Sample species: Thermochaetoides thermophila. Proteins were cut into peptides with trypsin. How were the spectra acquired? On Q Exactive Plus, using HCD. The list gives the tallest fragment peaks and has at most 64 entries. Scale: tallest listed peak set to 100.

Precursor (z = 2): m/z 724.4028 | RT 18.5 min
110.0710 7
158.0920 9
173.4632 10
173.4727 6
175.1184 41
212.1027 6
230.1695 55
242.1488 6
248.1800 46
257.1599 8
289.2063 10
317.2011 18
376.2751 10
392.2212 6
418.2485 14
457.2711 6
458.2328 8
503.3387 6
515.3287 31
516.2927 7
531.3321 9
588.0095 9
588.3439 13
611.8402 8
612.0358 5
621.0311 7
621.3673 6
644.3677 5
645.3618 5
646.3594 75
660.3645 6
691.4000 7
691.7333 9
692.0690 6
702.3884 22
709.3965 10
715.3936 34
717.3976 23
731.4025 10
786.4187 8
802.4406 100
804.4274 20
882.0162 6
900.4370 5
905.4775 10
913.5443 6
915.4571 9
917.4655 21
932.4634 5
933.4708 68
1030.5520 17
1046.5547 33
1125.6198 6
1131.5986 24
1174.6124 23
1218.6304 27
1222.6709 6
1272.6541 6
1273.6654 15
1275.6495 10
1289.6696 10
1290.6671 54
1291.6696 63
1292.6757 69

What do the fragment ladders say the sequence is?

The precursor ion at m/z 724.4028 carries charge 2+, so its neutral mass is 1446.791 Da.

In the y series, reading runs from the C-terminus and begins at water plus a proton (19.018):
y1 175.1184: +156.1006 = R
y? 515.3287: +340.2103 = an unresolved gap
y? 644.3677: +129.0390 = E
y? 731.4025: +87.0348 = S
y? 802.4406: +71.0381 = A
y? 917.4655: +115.0249 = D
y? 1030.5520: +113.0865 = L/I
y? 1131.5986: +101.0466 = T
Last y ion to MH+: 316.20 = S with the terminal +229.16

b series | from N-terminus | start H+ (1.007):
b1 317.2011: +316.1938 = S with the terminal +229.16
b2 418.2485: +101.0474 = T
b3 531.3321: +113.0836 = L/I
b4 646.3594: +115.0273 = D
b5 717.3976: +71.0382 = A
b6 804.4274: +87.0298 = S
b7 933.4708: +129.0434 = E
b8 1046.5547: +113.0839 = L/I
b9 1174.6124: +128.0577 = Q
Step from the last b ion to MH+ less water: 255.18 = a gap (could be R + V, in either order)

From b 1174.6124, y 175.1184 and the neutral mass: 99.07 = V

The assignment is [+229.1629]-STLDASELQVR, and calculation gives its mass as 1446.788 Da. Caveat: nothing in these steps tells L from I.

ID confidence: 99%
Peak labels: 175.1184 [y1], 515.3287 [y4], 644.3677 [y5], 731.4025 [y6], 802.4406 [y7], 917.4655 [y8], 1030.5520 [y9], 1131.5986 [y10], 317.2011 [b1], 418.2485 [b2], 531.3321 [b3], 646.3594 [b4], 717.3976 [b5], 804.4274 [b6], 933.4708 [b7], 1046.5547 [b8], 1174.6124 [b9], 158.0920 [y1-NH3], 257.1599 [y2-NH3], 900.4370 [y8-NH3], 786.4187 [b6-H2O], 915.4571 [b7-H2O], 289.2063 [a1], 503.3387 [a3], 905.4775 [a7], 715.3936 [prec-H2O++], 242.1488 [int LQ], 230.1695 [whole tag]